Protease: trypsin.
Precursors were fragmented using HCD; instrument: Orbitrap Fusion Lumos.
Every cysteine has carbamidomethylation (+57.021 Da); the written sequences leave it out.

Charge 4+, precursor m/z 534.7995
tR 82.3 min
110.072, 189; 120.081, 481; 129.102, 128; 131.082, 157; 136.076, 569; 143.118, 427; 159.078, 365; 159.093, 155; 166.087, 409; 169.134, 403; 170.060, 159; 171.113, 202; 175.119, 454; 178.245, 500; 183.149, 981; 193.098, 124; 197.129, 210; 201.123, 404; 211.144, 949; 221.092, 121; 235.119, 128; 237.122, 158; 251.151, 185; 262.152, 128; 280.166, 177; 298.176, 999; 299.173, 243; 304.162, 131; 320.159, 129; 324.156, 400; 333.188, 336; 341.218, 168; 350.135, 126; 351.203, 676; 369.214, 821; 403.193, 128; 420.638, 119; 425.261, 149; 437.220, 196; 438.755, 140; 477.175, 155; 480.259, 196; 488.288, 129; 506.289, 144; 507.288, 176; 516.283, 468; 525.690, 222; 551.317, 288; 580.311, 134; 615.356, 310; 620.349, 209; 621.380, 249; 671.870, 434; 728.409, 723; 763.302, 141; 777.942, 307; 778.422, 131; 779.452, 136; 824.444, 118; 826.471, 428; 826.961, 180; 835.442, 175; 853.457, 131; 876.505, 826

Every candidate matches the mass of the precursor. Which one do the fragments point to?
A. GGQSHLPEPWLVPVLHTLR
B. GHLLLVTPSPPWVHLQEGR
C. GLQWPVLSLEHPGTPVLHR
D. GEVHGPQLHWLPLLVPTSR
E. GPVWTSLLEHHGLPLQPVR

(C)
Tally of matched b and y ions: 1 for A, 1 for B, 14 for C, 3 for D and 1 for E.

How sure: 0.99
Ion assignments:
mz,ion
110.072,imm. H
143.118,a2
159.093,imm. W
171.113,b2
175.119,y1
280.166,internal-TPV-H2O
298.176,internal-TPV
299.173,b3
425.261,y3
438.755,y8(2+)
507.288,y9(2+)
551.317,y15(3+)
621.380,y5
671.870,y12(2+)
728.409,y13(2+)
777.942,y14(2+)
779.452,y7
826.471,y15(2+)
876.505,y8
Looks chimeric with: HGGIVGVFGYGGGVIGR [z=3] - y7 615.356, b7 620.349, y8 778.422, b9 824.444, y9 835.442